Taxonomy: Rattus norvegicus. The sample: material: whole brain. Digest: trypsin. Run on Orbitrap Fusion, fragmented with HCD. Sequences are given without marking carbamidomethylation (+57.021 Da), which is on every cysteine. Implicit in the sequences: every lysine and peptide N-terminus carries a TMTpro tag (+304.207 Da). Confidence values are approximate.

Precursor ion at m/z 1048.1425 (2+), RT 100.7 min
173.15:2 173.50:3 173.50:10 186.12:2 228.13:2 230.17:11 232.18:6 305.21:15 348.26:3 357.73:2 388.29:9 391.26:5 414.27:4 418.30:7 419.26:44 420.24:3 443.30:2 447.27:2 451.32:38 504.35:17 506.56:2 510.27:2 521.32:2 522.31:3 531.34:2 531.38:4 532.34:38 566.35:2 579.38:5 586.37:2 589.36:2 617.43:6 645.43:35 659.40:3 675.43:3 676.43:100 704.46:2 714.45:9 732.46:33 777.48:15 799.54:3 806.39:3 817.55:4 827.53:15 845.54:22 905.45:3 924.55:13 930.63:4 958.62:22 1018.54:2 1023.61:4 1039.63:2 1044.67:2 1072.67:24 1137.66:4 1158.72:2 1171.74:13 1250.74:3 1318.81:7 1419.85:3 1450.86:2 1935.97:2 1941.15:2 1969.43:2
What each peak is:
- y1 +K, 451.32
- y2 +Q, 579.38
- y3 +P, 676.43
- y4 +T, 777.48
- y5 +F, 924.55
- y6 +V, 1023.61
- y7 +N, 1137.66
- y8 +L, 1250.74
- y10 +SL, 1450.86
- b1 +N, 419.26
- b2 +I, 532.34
- b3 +I, 645.43
- b4 +S, 732.46
- b5 +L, 845.54
- b6 +L, 958.62
- b7 +N, 1072.67
- b8 +V, 1171.74
- b9 +F, 1318.81
- b10 +T, 1419.85
- y3-17, 659.40
- b4-18, 714.45
- b5-18, 827.53
- a1, 391.26
- a2, 504.35
- a3, 617.43
- a4, 704.46
- a5, 817.55
- a6, 930.63
- a7, 1044.67
- prec-17^2+, 1039.63
- internal LN, 228.13
- intact tag, 305.21
Sequence: NIISLLNVFTPQK (almost certain, 99%)
Calculated mass: 2094.2698 Da; Bonds covered: 12 of 12; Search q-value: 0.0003